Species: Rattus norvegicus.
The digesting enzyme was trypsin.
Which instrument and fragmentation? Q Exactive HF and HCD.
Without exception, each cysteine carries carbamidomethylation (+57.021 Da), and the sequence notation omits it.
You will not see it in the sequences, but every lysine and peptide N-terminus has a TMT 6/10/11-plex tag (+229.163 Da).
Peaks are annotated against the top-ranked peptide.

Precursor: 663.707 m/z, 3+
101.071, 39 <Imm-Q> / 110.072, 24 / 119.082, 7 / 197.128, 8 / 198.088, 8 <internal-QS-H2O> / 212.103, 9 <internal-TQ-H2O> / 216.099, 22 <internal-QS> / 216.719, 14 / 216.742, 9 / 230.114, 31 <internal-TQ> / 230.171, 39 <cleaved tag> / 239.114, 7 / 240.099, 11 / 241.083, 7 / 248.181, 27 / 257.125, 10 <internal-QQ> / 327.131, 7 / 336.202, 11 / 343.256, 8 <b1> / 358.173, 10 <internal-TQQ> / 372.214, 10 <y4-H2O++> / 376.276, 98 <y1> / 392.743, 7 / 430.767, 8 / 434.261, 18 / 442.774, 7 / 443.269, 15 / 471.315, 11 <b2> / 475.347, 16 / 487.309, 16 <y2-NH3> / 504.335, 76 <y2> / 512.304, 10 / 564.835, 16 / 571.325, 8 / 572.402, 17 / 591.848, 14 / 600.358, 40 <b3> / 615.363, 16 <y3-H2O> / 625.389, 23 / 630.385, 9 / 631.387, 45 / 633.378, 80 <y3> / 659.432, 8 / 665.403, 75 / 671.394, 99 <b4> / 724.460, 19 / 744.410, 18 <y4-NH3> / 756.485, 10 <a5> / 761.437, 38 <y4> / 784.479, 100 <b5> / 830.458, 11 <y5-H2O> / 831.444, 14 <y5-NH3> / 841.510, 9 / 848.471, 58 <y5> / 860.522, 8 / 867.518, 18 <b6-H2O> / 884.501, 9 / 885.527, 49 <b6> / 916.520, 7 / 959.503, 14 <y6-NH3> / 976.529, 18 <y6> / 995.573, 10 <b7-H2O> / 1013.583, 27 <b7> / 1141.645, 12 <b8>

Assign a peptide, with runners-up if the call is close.
IQEALTQQSQEQK
Assignment confidence: confident, 99%

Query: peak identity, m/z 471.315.
m/z 471.315: b2, the first 2 residues (IQ), charge 1+.